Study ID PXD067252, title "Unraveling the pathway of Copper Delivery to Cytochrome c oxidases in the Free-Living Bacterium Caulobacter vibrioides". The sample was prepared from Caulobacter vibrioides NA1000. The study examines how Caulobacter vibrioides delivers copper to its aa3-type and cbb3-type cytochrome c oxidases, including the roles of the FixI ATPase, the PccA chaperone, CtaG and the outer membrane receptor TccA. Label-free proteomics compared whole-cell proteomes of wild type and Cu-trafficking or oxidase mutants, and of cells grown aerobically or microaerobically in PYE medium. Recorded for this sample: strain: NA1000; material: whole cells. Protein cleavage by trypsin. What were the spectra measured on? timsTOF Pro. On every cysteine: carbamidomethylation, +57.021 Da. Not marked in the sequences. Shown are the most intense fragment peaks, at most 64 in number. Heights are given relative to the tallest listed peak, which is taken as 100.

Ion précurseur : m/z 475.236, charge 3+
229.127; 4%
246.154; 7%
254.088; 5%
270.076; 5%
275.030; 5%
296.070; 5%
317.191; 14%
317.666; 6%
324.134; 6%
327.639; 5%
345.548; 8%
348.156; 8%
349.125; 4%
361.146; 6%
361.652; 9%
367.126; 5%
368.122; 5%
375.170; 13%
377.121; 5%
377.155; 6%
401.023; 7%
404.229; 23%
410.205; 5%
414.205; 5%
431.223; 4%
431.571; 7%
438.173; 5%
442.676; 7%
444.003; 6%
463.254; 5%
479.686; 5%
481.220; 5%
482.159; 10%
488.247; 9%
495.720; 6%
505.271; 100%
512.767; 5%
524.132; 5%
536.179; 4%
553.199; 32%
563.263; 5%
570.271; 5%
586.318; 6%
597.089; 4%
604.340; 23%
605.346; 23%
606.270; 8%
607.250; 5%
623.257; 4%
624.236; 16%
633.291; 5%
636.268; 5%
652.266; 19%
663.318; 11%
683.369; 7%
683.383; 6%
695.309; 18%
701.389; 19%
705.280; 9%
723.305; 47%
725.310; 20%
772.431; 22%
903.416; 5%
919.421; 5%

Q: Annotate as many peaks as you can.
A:
| m/z | ion |
|---|---|
| 246.154 | y2 +AR |
| 317.191 | y3 +A |
| 404.229 | y4 +S |
| 505.271 | y5 +T |
| 604.340 | y6 +V |
| 701.389 | y7 +P |
| 772.431 | y8 +A |
| 512.767 | y10^2+ +HD |
| 570.271 | y11^2+ +D |
| 652.266 | b6 |
| 723.305 | b7 +A |
| 919.421 | b9 +PV |
| 229.127 | y2-NH3 |
| 488.247 | y5-NH3 |
| 683.383 | y7-H2O |
| 695.309 | a7 |
| 368.122 | int. DHD |
| 438.173 | int. ANDH |
| 482.159 | int. NDHD |

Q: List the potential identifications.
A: VANDHDAPVTSAAR [very high]

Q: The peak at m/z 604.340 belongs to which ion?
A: Peak m/z 604.340 -> y6: the last 6 residues (VTSAAR), charge 1+.

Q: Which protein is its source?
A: Uncharacterized protein (CCNA_01779, A0A0H3C8T3), residues 27 to 40.

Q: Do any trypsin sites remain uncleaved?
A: Zero.